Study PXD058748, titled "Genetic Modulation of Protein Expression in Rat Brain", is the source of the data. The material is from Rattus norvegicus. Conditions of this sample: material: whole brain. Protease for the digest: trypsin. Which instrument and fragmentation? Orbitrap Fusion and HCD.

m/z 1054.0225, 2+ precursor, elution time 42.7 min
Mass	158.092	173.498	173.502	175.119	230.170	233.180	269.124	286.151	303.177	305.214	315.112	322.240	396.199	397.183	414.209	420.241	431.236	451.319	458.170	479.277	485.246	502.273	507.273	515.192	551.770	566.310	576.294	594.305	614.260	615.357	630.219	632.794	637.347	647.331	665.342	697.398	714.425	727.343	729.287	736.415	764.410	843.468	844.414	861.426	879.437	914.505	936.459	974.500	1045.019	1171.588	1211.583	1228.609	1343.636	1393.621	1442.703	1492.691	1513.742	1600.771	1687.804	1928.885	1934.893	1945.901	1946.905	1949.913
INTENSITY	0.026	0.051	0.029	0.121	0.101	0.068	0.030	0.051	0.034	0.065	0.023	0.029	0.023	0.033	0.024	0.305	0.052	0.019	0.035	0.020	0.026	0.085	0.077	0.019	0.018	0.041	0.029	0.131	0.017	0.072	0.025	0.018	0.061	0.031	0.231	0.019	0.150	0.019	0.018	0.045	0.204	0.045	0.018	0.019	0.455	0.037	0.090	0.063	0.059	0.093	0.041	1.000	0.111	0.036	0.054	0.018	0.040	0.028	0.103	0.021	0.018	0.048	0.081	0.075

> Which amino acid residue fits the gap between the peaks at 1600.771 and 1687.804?
For a gap of 87.033, the match is serine (S), with residue mass 87.032.

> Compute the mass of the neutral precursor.
Using (m/z − 1.00728) × 2, the mass is 2106.030 Da.

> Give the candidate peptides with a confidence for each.
(+304.21)-DSSAVDGPC(+57.02)AEVLAQQR [0.99]

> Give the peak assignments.
| m/z | ion |
|---|---|
| 175.119 | y_1 |
| 303.177 | y_2 |
| 431.236 | y_3 |
| 502.273 | y_4 |
| 615.357 | y_5 |
| 714.425 | y_6 |
| 843.468 | y_7 |
| 914.505 | y_8 |
| 1171.588 | y_10 |
| 1228.609 | y_11 |
| 1343.636 | y_12 |
| 1442.703 | y_13 |
| 1513.742 | y_14 |
| 1600.771 | y_15 |
| 1687.804 | y_16 |
| 844.414 | y_16^2 |
| 420.241 | b_1 |
| 507.273 | b_2 |
| 594.305 | b_3 |
| 665.342 | b_4 |
| 764.410 | b_5 |
| 879.437 | b_6 |
| 936.459 | b_7 |
| 1393.621 | b_11 |
| 1492.691 | b_12 |
| 158.092 | y_1-NH3 |
| 286.151 | y_2-NH3 |
| 414.209 | y_3-NH3 |
| 485.246 | y_4-NH3 |
| 697.398 | y_6-NH3 |
| 1211.583 | y_11-NH3 |
| 576.294 | b_3-H2O |
| 647.331 | b_4-H2O |
| 861.426 | b_6-H2O |
| 479.277 | a_2 |
| 566.310 | a_3 |
| 637.347 | a_4 |
| 736.415 | a_5 |
| 1045.019 | precursor-H2O^2 |
| 315.112 | int(GPC(+57.02)) |
| 458.170 | int(PC(+57.02)AE) |
| 305.214 | intact tag |

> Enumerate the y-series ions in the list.
y1, y2, y3, y4, y5, y6, y7, y8, y10, y11, y12, y13, y14, y15 and y16.

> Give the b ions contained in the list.
b1, b2, b3, b4, b5, b6, b7, b11 and b12.